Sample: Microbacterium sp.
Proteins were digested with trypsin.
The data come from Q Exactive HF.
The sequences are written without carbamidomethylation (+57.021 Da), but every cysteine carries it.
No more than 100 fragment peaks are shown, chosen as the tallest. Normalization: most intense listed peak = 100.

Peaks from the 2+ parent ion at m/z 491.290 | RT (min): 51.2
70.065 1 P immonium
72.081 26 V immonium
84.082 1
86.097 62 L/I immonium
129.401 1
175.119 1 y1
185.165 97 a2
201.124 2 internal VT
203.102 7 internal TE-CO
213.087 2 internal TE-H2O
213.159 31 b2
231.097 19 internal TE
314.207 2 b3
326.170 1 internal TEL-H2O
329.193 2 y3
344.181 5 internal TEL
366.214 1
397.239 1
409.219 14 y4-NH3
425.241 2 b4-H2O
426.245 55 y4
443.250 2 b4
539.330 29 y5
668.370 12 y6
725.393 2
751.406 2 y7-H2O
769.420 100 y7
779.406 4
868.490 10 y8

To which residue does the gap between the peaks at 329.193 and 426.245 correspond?
The residue matching the gap of 97.052 is proline (P), residue mass 97.053.

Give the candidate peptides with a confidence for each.
1) LVTELPGPR (99%)